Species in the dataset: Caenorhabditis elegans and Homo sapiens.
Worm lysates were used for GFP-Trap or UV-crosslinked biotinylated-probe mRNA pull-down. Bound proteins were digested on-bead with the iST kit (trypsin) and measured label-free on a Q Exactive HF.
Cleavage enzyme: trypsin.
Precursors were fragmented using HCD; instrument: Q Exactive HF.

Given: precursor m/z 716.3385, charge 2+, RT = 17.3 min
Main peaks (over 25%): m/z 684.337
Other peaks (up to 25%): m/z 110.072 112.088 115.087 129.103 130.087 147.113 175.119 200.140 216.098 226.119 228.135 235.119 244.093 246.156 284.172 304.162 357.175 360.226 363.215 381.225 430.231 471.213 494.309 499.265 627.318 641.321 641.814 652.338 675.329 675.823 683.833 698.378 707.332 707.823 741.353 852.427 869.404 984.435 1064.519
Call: NLRDQPQM[+15.9949]EER
Estimated confidence: 0.99
Other contenders: none
Molecular formula: C56H94N20O22S; Matched intensity: 58%; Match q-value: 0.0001; Protein: Vitellogenin-6 (vit-6, P18948); Residues: 1626-1636; Protein's organism: Caenorhabditis elegans
Peak labels: 112.088 is immonium R-NH3, 175.119 is y1, 200.140 is a2, 228.135 is b2, 304.162 is y2, 499.265 is b4, 627.318 is b5, 684.337 is p-CH4SO++, 707.332 is p-H2O++, 707.823 is p-NH3++, 741.353 is y6-CH4SO, 852.427 is b7, 984.435 is y8-CH4SO, 1064.519 is b9-CH4SO